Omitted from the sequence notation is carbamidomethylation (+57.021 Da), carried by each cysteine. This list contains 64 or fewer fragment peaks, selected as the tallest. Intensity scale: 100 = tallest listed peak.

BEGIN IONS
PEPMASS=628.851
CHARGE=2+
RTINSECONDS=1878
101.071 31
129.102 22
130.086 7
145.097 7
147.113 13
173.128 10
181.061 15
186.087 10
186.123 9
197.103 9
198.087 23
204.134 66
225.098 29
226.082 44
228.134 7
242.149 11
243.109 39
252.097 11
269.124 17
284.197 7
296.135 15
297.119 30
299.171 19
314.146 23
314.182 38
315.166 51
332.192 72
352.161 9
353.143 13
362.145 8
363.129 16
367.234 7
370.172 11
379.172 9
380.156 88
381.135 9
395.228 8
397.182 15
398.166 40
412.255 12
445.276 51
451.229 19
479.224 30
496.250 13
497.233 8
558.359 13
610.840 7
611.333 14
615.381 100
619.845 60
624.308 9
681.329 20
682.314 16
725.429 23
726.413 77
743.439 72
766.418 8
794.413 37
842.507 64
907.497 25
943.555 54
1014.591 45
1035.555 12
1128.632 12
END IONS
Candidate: QNATVQGLIQGK - 99%
Mods: none
Molecular formula: C53H93N17O18
Share of listed intensity explained: 78%
Backbone bonds with an ion: 11 of 11
Protein: Titin (TTN, Q8WZ42)
Position in protein: 17600-17611
Protein's organism: Homo sapiens
Precursor neutral mass: 1255.687 Da
Residues whose order the peaks leave open: none
Labelled peaks:
147.113	y_1 +K
204.134	y_2 +G
332.192	y_3 +Q
445.276	y_4 +I
558.359	y_5 +L
615.381	y_6 +G
743.439	y_7 +Q
842.507	y_8 +V
943.555	y_9 +T
1014.591	y_10 +A
1128.632	y_11 +N
243.109	b_2 +QN
314.146	b_3 +A
129.102	y_1-H2O
130.086	y_1-NH3
186.123	y_2-H2O
314.182	y_3-H2O
315.166	y_3-NH3
726.413	y_7-NH3
225.098	b_2-H2O
226.082	b_2-NH3
296.135	b_3-H2O
297.119	b_3-NH3
397.182	b_4-H2O
398.166	b_4-NH3
496.250	b_5-H2O
497.233	b_5-NH3
624.308	b_6-H2O
681.329	b_7-H2O
682.314	b_7-NH3
794.413	b_8-H2O
907.497	b_9-H2O
1035.555	b_10-H2O
101.071	a_1
619.845	precursor-H2O 2+
186.087	internal-NA
228.134	internal-VQ
242.149	internal-IQ
284.197	internal-GLI
299.171	internal-QGL
412.255	internal-QGLI

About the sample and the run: Derived from Homo sapiens. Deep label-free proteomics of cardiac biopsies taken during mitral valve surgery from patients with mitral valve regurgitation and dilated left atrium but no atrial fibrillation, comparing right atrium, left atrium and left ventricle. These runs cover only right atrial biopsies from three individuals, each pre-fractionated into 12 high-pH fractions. Tissue homogenized, TCA precipitated, reduced/alkylated, Lys-C/trypsin in-solution digest, C18 SepPak desalting, high-pH reversed-phase prefractionation into 12 fractions; nano-LC C18 1 h gradient, Q Exactive HF, positive ESI, data-dependent Top12 HCD. Sample details: material: right atrium biopsy; clinical group: mitral valve regurgitation; fraction: 3. The proteins underwent trypsin digestion. Precursors were fragmented using HCD.